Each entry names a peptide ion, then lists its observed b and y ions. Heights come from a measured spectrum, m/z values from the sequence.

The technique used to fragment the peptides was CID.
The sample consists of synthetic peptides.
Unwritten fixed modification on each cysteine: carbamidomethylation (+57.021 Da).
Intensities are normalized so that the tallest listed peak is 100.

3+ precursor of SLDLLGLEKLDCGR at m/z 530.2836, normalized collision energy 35
175.12 1 y1
201.12 6 b2
232.14 1 y2
254.10 1 y4++
310.64 1 y5++
316.15 4 b3
374.69 1 y6++
392.17 2 y3
429.23 3 b4
439.21 2 y7++
485.28 1 b9++
495.76 2 y8++
507.20 4 y4
524.27 16 y9++
541.83 1 b10++
542.32 4 b5
580.81 7 y10++
599.34 2 b6
620.28 3 y5
637.35 10 y11++
694.86 100 y12++
707.87 1 b13++
712.42 1 b7
748.38 1 y6
751.41 1 y13++
841.47 1 b8
877.42 1 y7
969.56 1 b9
1047.53 1 y9
1082.65 1 b10
1197.67 1 b11

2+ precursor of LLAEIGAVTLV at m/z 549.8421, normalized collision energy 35
227.18 6 b2
231.17 2 y2
298.21 2 b3
332.22 32 y3
431.29 35 y4
597.36 7 b6
668.40 56 b7
672.43 1 y7
767.47 100 b8
801.47 1 y8
868.51 37 b9
872.51 6 y9
981.60 11 b10
985.59 2 y10

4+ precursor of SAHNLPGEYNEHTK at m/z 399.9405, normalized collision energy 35
129.08 1 y3+++
147.11 1 y1
159.08 1 b2
172.09 1 y4+++
193.11 1 y3++
205.59 1 b4++
210.11 1 y5+++
248.16 42 y2
262.13 13 b5++
264.46 1 y6+++
296.14 1 b3
310.66 11 b6++
314.66 5 y5++
339.17 2 b7++
358.83 83 y9+++
385.22 3 y3
410.18 5 b4
434.54 1 y11+++
450.53 1 b12+++
460.71 4 y7++
480.23 7 y12+++
484.22 1 b13+++
485.22 1 b9++
489.22 29 y8++
503.91 2 y13+++
514.26 1 y4
523.26 20 b5
537.75 100 y9++
542.25 1 b10++
594.29 1 y10++
606.77 1 b11++
620.32 1 b6
628.30 1 y5
651.31 1 y11++
675.30 1 b12++
677.34 1 b7
791.37 1 y6
806.38 1 b8
920.41 1 y7
977.43 1 y8

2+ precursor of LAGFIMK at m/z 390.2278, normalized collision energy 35
147.11 3 y1
185.13 27 b2
242.15 1 b3
278.15 2 y2
298.17 1 y5++
502.30 1 b5
538.31 2 y4
595.33 100 y5
633.34 6 b6
666.36 25 y6

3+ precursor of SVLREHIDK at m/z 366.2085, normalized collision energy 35
147.11 3 y1
187.11 7 b2
188.12 1 y3++
228.65 1 b4++
256.64 1 y4++
262.14 2 y2
300.19 1 b3
321.17 1 y5++
361.70 1 b6++
375.22 3 y3
399.22 4 y6++
418.24 2 b7++
455.76 100 y7++
456.29 100 b4
475.76 11 b8++
505.29 4 y8++
512.28 1 y4
585.34 1 b5
641.33 1 y5
722.39 1 b6
835.48 1 b7

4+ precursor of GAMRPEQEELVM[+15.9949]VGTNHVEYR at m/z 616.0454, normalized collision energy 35
175.12 1 y1
234.12 1 y3++
235.12 1 y5+++
257.13 1 b5++
260.11 1 b3
273.14 1 y6+++
283.65 1 y4++
321.66 1 b6++
338.18 10 y2
352.18 2 y5++
385.68 8 b7++
407.86 6 y10+++
409.20 1 y6++
416.21 7 b4
440.88 20 y11+++
450.21 20 b8++
459.73 14 y7++
467.22 4 y3
478.58 18 y12+++
488.24 44 y8++
513.26 1 b5
514.73 30 b9++
521.59 3 y13+++
537.77 31 y9++
564.61 4 y14+++
566.29 8 y4
571.27 45 b10++
607.29 49 y15+++
611.29 1 y10++
620.80 1 b11++
632.63 4 b17+++
642.30 7 b6
650.31 2 y16+++
660.82 100 y11++
665.65 3 b18+++
694.32 22 b12++
703.35 3 y5
708.67 5 b19+++
717.36 61 y12++
734.69 9 y18+++
743.86 33 b13++
763.02 1 b20+++
770.36 7 b7
781.89 30 y13++
817.40 3 y6
822.89 2 b15++
846.41 20 y14++
879.91 1 b16++
899.40 5 b8
910.44 1 y15++
918.44 3 y7
948.44 1 b17++
975.46 3 y8
1023.48 1 y17++
1028.45 9 b9
1074.53 1 y9
1141.53 6 b10
1144.03 1 b20++
1240.60 1 b11
1387.63 1 b12

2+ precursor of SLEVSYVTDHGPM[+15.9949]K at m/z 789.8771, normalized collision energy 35
294.15 2 y2
330.17 61 b3
391.20 23 y3
401.18 10 y7++
429.23 21 b4
448.22 61 y4
516.27 19 b5
532.25 22 y9++
566.27 5 b10++
585.28 100 y5
594.78 18 b11++
643.31 31 b12++
679.33 23 b6
700.31 39 y6
746.36 9 y13++
778.40 23 b7
801.36 78 y7
879.45 11 b8
900.42 95 y8
994.47 14 b9
1063.49 59 y9
1131.53 36 b10
1150.52 71 y10
1188.55 18 b11
1249.59 13 y11
1285.61 1 b12
1378.63 2 y12
1432.64 1 b13

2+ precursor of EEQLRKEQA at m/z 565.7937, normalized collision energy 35
218.11 16 y2
259.09 12 b2
347.16 3 y3
387.15 7 b3
392.72 12 b6++
436.75 96 y7++
457.24 24 b7++
475.25 31 y4
500.24 3 b4
501.27 100 y8++
521.27 96 b8++
631.35 24 y5
656.34 36 b5
744.44 36 y6
784.43 53 b6
872.49 29 y7
913.47 38 b7
1041.53 2 b8

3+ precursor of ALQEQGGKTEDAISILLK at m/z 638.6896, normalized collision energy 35
185.13 2 b2
260.20 6 y2
287.20 2 y5++
313.19 8 b3
343.74 2 y6++
373.28 5 y3
379.26 1 y7++
406.72 2 b8++
436.78 2 y8++
442.23 12 b4
457.24 6 b9++
486.36 13 y4
501.30 3 y9++
521.76 41 b10++
551.82 11 y10++
570.29 22 b5
573.40 54 y5
579.28 38 b11++
614.79 40 b12++
627.31 13 b6
671.34 20 b13++
672.89 60 y13++
684.33 3 b7
686.48 44 y6
714.85 10 b14++
736.92 15 y14++
757.52 20 y7
771.39 8 b15++
801.44 57 y15++
812.43 12 b8
827.94 22 b16++
865.47 100 y16++
872.55 52 y8
884.48 13 b17++
913.47 4 b9
1001.59 9 y9
1042.52 3 b10
1102.64 5 y10
1157.54 1 b11
1228.58 4 b12
1230.73 1 y11
1341.66 1 b13
1344.77 1 y13

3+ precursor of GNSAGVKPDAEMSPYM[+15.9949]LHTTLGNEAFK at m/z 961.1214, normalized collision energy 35
294.18 5 y2
333.17 2 y6++
365.22 4 y3
440.23 1 y8++
449.22 1 b10++
486.23 10 b6
494.26 2 y4
513.75 2 b11++
559.29 16 y10++
579.27 2 b12++
608.30 9 y5
614.33 8 b7
622.78 2 b13++
665.33 30 y6
671.31 7 b14++
711.38 3 b8
752.84 1 b15++
778.41 37 y7
826.36 25 b16++
826.41 25 b9
862.92 14 y15++
879.46 51 y8
882.90 15 b17++
897.44 41 b10
928.44 74 y16++
951.43 28 b18++
980.50 54 y9
992.96 9 y17++
1026.49 12 b11
1028.48 15 y18++
1085.99 13 y19++
1109.02 19 b21++
1117.56 65 y10
1157.53 16 b12
1194.55 4 b23++
1198.57 47 y21++
1230.65 29 y11
1244.56 25 b13
1248.10 5 y22++
1294.59 33 b25++
1368.13 100 b26++
1377.68 27 y12
1412.67 2 y26++
1540.75 2 y13
1637.80 5 y14
1651.71 2 b16
1724.83 2 y15
1764.79 1 b17
1901.85 1 b18

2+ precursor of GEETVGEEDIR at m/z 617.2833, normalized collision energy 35
175.12 1 y1
187.07 2 b2
288.20 8 y2
316.11 4 b3
331.16 1 y5++
359.67 1 y6++
403.23 3 y3
409.21 1 y7++
417.16 4 b4
459.73 1 y8++
516.23 21 b5
524.25 8 y9++
532.27 10 y4
573.25 3 b6
588.77 1 y10++
661.32 9 y5
702.29 4 b7
718.34 100 y6
817.41 14 y7
831.34 2 b8
918.45 12 y8
946.36 6 b9
1047.50 3 y9
1059.45 3 b10